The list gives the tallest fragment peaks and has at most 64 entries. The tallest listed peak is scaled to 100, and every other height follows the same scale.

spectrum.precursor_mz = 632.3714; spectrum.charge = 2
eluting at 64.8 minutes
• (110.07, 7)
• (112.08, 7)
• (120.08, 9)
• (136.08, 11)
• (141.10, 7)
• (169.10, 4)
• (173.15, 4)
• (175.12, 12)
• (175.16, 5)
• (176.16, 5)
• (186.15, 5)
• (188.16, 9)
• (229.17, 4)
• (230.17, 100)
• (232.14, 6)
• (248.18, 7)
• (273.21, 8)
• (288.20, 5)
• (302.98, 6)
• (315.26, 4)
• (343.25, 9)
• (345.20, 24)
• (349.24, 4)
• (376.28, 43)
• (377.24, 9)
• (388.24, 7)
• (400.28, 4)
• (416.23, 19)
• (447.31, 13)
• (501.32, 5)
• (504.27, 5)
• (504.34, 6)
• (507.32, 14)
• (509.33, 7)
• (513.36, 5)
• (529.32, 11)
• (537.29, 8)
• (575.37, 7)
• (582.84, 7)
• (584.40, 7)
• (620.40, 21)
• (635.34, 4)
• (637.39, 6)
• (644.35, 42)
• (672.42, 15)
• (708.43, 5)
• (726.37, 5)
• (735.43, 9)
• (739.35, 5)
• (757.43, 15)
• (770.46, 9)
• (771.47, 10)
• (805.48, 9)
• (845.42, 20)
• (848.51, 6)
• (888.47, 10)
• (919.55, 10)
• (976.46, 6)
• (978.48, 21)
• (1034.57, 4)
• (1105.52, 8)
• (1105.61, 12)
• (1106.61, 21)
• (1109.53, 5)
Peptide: [TMT6plex]-DAIDLMK[TMT6plex] (high, 99%)
Molecular formula: C50[13C]8H100N10[15N]2O16S
Calculated mass: 1262.7310 Da
Share of listed intensity explained: 47%
Observed mass: 1262.728 Da
Marked peaks:
• (110.07, 7) ?
• (112.08, 7) ?
• (120.08, 9) ?
• (136.08, 11) ?
• (141.10, 7) ?
• (169.10, 4) ?
• (173.15, 4) ?
• (175.12, 12) ?
• (175.16, 5) ?
• (176.16, 5) ?
• (186.15, 5) ?
• (188.16, 9) ?
• (229.17, 4) ?
• (230.17, 100) tag ion
• (232.14, 6) ?
• (248.18, 7) ?
• (273.21, 8) ?
• (288.20, 5) ?
• (302.98, 6) ?
• (315.26, 4) ?
• (343.25, 9) ?
• (345.20, 24) b1+
• (349.24, 4) ?
• (376.28, 43) y1+
• (377.24, 9) ?
• (388.24, 7) a2+
• (400.28, 4) ?
• (416.23, 19) b2+
• (447.31, 13) ?
• (501.32, 5) a3+
• (504.27, 5) ?
• (504.34, 6) ?
• (507.32, 14) y2+
• (509.33, 7) ?
• (513.36, 5) ?
• (529.32, 11) b3+
• (537.29, 8) ?
• (575.37, 7) ?
• (582.84, 7) ?
• (584.40, 7) ?
• (620.40, 21) y3+
• (635.34, 4) ?
• (637.39, 6) ?
• (644.35, 42) b4+
• (672.42, 15) ?
• (708.43, 5) ?
• (726.37, 5) ?
• (735.43, 9) y4+
• (739.35, 5) ?
• (757.43, 15) b5+
• (770.46, 9) ?
• (771.47, 10) ?
• (805.48, 9) ?
• (845.42, 20) ?
• (848.51, 6) y5+
• (888.47, 10) b6+
• (919.55, 10) y6+
• (976.46, 6) ?
• (978.48, 21) ?
• (1034.57, 4) ?
• (1105.52, 8) ?
• (1105.61, 12) ?
• (1106.61, 21) ?
• (1109.53, 5) ?

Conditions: The sample was prepared from Equus caballus. Conditions of this sample: strain: Warmblood; material: gluteus medius muscle; mixed groups: myofibrillar myopathy and control horses in one TMT10 set; extract: RIPA buffer protein extract, tryptic peptides. Digestion enzyme: trypsin. The mass spectrometer used for acquisition was Q Exactive HF.